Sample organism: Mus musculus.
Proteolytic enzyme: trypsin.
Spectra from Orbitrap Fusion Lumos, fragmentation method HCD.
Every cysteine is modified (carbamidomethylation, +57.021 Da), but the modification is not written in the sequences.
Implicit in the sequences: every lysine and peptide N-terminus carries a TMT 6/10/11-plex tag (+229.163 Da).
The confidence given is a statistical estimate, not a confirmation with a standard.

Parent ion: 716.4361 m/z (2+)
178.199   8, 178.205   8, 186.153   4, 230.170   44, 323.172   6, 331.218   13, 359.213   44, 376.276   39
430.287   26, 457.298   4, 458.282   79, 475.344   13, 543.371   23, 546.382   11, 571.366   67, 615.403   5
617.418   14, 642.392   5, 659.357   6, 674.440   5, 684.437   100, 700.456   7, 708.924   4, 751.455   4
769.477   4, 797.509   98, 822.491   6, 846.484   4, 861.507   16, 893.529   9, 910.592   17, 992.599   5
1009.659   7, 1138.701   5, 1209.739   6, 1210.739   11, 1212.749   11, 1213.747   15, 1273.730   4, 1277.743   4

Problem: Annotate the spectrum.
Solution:
684.437: prec-CH4SO++
797.509: y6-CH4SO+
458.282: b2+
571.366: b3+
359.213: b1+
230.170: whole tag
376.276: y1+
430.287: a2+
543.371: a3+
910.592: y7-CH4SO+
861.507: y6+
617.418: y4+
475.344: y2+
331.218: a1+
546.382: y3+
893.529: b7-CH4SO+
700.456: y5-CH4SO+
1009.659: y8-CH4SO+
822.491: b6-CH4SO+
992.599: b8-CH4SO+
751.455: b5-CH4SO+

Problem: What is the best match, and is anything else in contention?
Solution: EVIPM(ox)AAVK
Estimated probability: 99%

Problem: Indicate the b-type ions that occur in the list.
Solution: b1, b2 and b3.

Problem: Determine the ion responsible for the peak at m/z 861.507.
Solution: m/z 861.507 corresponds to y6+, i.e. the last 6 residues (PMAAVK), charge 1+.

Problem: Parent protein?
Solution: Bcl-2-like protein 1 (Bcl2l1, Q64373), residues 79 to 87; the same sequence is also encoded elsewhere (other genes: 1).

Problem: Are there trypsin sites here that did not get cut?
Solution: No, none.